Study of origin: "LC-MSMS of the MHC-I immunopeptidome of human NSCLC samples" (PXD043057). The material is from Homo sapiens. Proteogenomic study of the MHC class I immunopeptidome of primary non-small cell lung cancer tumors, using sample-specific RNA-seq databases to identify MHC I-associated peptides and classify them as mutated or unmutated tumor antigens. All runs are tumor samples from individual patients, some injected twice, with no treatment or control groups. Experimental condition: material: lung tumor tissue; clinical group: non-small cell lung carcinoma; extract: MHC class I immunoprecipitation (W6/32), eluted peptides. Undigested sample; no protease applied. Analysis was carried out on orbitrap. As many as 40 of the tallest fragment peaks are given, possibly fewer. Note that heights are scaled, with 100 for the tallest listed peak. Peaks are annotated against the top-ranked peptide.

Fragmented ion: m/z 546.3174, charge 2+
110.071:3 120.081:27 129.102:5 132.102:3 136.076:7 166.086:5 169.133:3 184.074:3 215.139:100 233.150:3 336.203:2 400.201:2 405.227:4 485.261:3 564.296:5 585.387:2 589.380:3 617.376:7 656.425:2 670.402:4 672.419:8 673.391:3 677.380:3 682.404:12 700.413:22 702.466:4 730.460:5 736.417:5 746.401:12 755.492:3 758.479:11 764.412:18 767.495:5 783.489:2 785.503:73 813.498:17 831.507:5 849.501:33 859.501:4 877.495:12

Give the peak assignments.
{"y2+": 215.139, "a7+": 849.501, "Imm-F": 120.081, "b6-CH4SO+": 700.413, "b6+": 764.412, "b7-CH4SO+": 813.498, "b6-H2O+": 746.401, "b7+": 877.495, "a6+": 736.417, "b4+": 564.296, "b5+": 677.380, "b3-NH3+": 400.201}

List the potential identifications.
M[+15.9949]RLFLSLPV 0.99

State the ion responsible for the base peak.
The ion at m/z 215.139 is y2+, corresponding to the last 2 residues (PV), charge 1+.

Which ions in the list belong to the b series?
b4, b5, b6 and b7.

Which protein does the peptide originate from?
Apolipoprotein C-I (APOC1, P02654), residues 1 to 9.

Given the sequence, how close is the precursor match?
The mass error is -0.6 ppm, as the calculated m/z is 546.3177.